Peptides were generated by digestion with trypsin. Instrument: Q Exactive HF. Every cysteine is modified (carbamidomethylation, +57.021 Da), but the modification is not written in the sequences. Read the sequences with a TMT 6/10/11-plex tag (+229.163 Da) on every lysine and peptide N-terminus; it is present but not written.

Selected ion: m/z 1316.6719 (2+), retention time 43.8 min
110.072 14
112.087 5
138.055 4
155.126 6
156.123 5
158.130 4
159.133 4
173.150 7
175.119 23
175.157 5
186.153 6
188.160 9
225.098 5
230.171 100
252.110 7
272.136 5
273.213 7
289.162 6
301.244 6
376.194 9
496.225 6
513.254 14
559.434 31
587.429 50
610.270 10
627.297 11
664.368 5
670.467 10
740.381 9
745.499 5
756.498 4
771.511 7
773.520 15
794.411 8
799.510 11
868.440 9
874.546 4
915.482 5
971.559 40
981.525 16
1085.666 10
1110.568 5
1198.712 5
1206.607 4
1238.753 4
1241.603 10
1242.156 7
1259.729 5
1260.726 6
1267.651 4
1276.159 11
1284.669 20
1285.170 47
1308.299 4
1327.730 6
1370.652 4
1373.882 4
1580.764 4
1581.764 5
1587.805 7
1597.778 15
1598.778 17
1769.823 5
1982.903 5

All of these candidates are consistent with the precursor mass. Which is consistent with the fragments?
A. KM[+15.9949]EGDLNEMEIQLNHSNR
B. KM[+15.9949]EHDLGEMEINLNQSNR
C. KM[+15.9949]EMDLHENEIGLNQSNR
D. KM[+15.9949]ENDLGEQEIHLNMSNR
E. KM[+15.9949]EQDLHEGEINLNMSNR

Best fit: A
Matched b and y ions: 14 for A, 5 for B, 5 for C, 7 for D and 5 for E.

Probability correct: 0.99
Ion assignments: y1+ = 175.119, y2+ = 289.162, y3+ = 376.194, y4+ = 513.254, y5+ = 627.297, y6+ = 740.381, y7+ = 868.440, y8+ = 981.525, y9+ = 1110.568, y10+ = 1241.603, y11+ = 1370.652, y13+ = 1597.778, y15+ = 1769.823, b1+ = 587.429, y2-NH3+ = 272.136, y4-NH3+ = 496.225, y5-NH3+ = 610.270, y13-NH3+ = 1580.764, b2-CH4SO+ = 670.467, b3-CH4SO+ = 799.510, b5-CH4SO+ = 971.559, b8-CH4SO+ = 1327.730, b10-CH4SO+ = 1587.805, a1+ = 559.434, precursor-CH4SO++ = 1284.669, immonium H = 110.072, immonium R-NH3 = 112.087, tag ion = 230.171, precursor-CH4SO++ 13C = 1285.170, y13-NH3+ 13C = 1581.764, y13+ 13C = 1598.778